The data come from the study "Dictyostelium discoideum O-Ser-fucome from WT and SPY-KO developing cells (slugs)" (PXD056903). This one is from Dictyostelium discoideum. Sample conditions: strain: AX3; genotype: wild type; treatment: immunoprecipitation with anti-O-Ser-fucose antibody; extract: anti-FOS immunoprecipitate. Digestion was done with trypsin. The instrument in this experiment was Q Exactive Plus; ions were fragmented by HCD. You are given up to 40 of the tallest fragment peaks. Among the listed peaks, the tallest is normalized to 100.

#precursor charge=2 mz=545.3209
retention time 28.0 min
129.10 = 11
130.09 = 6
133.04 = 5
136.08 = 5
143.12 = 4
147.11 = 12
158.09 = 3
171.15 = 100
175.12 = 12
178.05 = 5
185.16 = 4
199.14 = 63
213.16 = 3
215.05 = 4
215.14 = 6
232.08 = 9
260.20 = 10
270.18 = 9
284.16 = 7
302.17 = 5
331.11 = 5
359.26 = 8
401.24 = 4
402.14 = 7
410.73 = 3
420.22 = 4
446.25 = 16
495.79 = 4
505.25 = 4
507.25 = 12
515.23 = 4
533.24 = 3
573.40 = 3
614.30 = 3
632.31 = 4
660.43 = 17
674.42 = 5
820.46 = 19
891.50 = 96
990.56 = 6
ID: VVAC(cam)STLVIK (very high, 99%)
Mods: carbamidomethylation on C4 | Chemical formula: C48H88N12O14S | Theoretical neutral mass: 1088.6264 Da | Precursor error: +0.8 ppm | Intensity explained: 84% | Species: Dictyostelium discoideum | Order not fixed by the main ion series: T6-L7
Peak identities:
129.10 = 11 "y1-H2O"
130.09 = 6 "y1-NH3"
133.04 = 5 "Imm-C(cam)"
136.08 = 5 "n/a"
143.12 = 4 "n/a"
147.11 = 12 "y1"
158.09 = 3 "n/a"
171.15 = 100 "a2"
175.12 = 12 "n/a"
178.05 = 5 "n/a"
185.16 = 4 "internal LV-CO"
199.14 = 63 "b2"
213.16 = 3 "internal LV"
215.05 = 4 "n/a"
215.14 = 6 "internal TL"
232.08 = 9 "internal AC(cam)"
260.20 = 10 "y2"
270.18 = 9 "b3"
284.16 = 7 "internal STL-H2O"
302.17 = 5 "internal STL"
331.11 = 5 "n/a"
359.26 = 8 "y3"
401.24 = 4 "internal STLV"
402.14 = 7 "n/a"
410.73 = 3 "y7^2"
420.22 = 4 "n/a"
446.25 = 16 "y8^2"
495.79 = 4 "y9^2"
505.25 = 4 "n/a"
507.25 = 12 "n/a"
515.23 = 4 "n/a"
533.24 = 3 "n/a"
573.40 = 3 "y5"
614.30 = 3 "n/a"
632.31 = 4 "n/a"
660.43 = 17 "y6"
674.42 = 5 "n/a"
820.46 = 19 "y7"
891.50 = 96 "y8"
990.56 = 6 "y9"